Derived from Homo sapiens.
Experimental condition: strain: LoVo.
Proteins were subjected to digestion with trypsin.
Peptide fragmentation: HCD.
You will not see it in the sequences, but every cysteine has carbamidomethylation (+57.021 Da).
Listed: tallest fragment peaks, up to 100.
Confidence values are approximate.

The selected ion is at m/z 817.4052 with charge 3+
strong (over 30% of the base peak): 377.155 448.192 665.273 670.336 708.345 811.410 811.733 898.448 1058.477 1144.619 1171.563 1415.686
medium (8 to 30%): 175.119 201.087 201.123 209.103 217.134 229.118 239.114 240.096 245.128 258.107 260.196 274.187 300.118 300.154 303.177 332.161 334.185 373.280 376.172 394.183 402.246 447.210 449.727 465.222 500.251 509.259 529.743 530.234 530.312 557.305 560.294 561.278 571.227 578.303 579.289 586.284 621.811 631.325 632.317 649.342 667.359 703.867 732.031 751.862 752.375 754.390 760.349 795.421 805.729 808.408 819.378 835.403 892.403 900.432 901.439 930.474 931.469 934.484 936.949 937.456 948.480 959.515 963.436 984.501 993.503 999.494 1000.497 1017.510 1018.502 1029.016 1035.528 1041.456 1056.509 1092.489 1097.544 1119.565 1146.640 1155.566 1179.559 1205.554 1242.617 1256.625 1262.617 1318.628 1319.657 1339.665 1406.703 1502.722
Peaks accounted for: y1 +R at 175.119; y2 +Q at 303.177; y3 +V at 402.246; y5 +HQ at 667.359; y5^2+ at 334.185; y6 +S at 754.390; y7 +G at 811.410; y8 +S at 898.448; y8^2+ at 449.727; y9 +C at 1058.477; y9^2+ at 529.743; y10 +L at 1171.563; y10^2+ at 586.284; y11 +F at 1318.628; y12 +P at 1415.686; y12^2+ at 708.345; y13 +S at 1502.722; y13^2+ at 751.862; y14^2+ +I at 808.408; y16^2+ +GE at 901.439; y17^2+ +A at 936.949; y18^2+ +L at 993.503; y19^2+ +A at 1029.016; y20^2+ +H at 1097.544; y20^3+ at 732.031; b3 +QQH at 394.183; b4 +A at 465.222; b5 +L at 578.303; b6 +A at 649.342; b8 +GE at 835.403; b9 +I at 948.480; b10 +S at 1035.528; y9-NH3 at 1041.456; y18-H2O^2+ at 984.501; b2-H2O at 239.114; b2-NH3 at 240.096; b3-H2O at 376.172; b3-NH3 at 377.155; b4-H2O at 447.210; b4-NH3 at 448.192; b5-H2O at 560.294; b5-NH3 at 561.278; b6-H2O at 631.325; b6-NH3 at 632.317; b9-H2O at 930.474; b9-NH3 at 931.469; b10-H2O at 1017.510; b10-NH3 at 1018.502; b10-H2O^2+ at 509.259; b12-NH3 at 1262.617; parent-NH3^3+ at 811.733; internal-IS at 201.123; internal-HA at 209.103; internal-PF-CO at 217.134; internal-PF at 245.128; internal-AGE at 258.107; internal-GEI at 300.154; internal-SPF at 332.161; y17^2+ iso1 at 937.456
Assignment: QQHALAGEISPFLCSGSHQVQR
Confidence in the match: 99%
Formula: C104H164N34O33S
Error: +0.7 ppm
Bond coverage: 18 of 21
Protein: Transformation/transcription domain-associated protein (TRRAP, Q9Y4A5)
Residues: 2644-2665
Protein's organism: Homo sapiens
Precursor neutral mass: 2449.194 Da
Residues the ladder does not order: G7-E8, H18-Q19